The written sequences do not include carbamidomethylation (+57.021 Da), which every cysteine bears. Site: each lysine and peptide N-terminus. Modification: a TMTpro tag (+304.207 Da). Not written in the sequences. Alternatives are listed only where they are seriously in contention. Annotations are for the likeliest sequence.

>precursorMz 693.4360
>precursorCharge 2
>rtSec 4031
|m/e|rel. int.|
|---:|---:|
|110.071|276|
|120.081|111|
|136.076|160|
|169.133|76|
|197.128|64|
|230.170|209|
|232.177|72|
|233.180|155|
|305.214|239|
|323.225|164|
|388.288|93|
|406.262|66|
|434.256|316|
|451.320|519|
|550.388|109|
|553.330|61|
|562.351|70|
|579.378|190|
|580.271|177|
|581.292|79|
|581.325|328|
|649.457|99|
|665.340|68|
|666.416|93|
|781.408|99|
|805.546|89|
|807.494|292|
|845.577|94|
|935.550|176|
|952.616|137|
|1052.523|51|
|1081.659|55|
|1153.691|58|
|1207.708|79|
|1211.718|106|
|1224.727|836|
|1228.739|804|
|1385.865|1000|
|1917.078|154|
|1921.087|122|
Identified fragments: 451.32 [y1], 805.55 [y5], 952.62 [y6], 434.26 [b1], 581.33 [b2], 935.55 [b6], 406.26 [a1], 553.33 [a2], 1385.87 [precursor], 120.08 [imm. F], 305.21 [cleaved tag]
First choice: EFGILAK
Assignment confidence: likely
Other possibilities: n/a
Observed mass: 1384.857 Da

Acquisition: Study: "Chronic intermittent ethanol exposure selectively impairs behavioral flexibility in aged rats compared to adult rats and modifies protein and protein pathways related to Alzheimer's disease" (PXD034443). The biological source of the sample is Rattus norvegicus. Sample details: material: hippocampus; time: aged (70 weeks old at start); tmt mix: ethanol gavage and water gavage rats; fraction: 11. Cleavage enzyme: trypsin. Acquisition instrument: Q Exactive HF.